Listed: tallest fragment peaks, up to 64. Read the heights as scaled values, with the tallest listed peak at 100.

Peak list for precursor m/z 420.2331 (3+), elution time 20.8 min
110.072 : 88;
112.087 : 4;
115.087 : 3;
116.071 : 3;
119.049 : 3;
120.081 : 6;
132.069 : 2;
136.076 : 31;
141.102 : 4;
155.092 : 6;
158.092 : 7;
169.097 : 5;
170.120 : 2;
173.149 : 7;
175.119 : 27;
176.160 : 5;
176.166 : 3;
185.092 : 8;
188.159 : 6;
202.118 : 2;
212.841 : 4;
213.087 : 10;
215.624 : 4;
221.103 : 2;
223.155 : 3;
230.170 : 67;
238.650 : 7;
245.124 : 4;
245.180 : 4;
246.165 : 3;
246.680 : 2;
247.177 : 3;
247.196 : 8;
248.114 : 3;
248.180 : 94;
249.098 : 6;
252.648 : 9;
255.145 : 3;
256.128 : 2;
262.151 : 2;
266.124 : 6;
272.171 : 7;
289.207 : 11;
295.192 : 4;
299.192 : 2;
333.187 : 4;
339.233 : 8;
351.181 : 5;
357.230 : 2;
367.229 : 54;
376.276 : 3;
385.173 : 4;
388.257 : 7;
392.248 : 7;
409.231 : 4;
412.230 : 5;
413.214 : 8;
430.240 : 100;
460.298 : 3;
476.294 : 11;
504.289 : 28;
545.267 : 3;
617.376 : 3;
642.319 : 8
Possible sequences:
#1 [TMT6plex]-HHLPDPASR, probability 99%
Modified residues: a TMT 6/10/11-plex tag on the N-terminus; Molecular formula: C52[13C]4H88N17[15N]O15; Intensity explained: 62%; Protein: Ig-like domain-containing protein (LOC100061707, A0A3Q2GX00); Protein positions: 241-249; Protein's organism: Equus caballus; Order not fixed by the main ion series: none
Assignments: 175.12 = y1 | 262.15 = y2 | 333.19 = y3 | 430.24 = y4 | 215.62 = y4²⁺ | 545.27 = y5 | 642.32 = y6 | 367.23 = b1 | 504.29 = b2 | 252.65 = b2²⁺ | 617.38 = b3 | 158.09 = y1-NH3 | 245.12 = y2-NH3 | 412.23 = y4-H2O | 413.21 = y4-NH3 | 339.23 = a1 | 476.29 = a2 | 141.10 = internal-PA-CO | 169.10 = internal-PA | 185.09 = internal-PD-CO | 213.09 = internal-PD | 256.13 = internal-PAS | 110.07 = Imm-H | 112.09 = Imm-R-NH3 | 230.17 = cleaved tag

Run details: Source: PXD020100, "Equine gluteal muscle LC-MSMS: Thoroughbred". The biological material was derived from Equus caballus. Sample conditions: strain: Thoroughbred; material: gluteus medius muscle; mixed groups: 5 RER-susceptible and 5 control horses in one TMT11 multiplex. Protease used: trypsin. For these measurements the instrument was Q Exactive HF.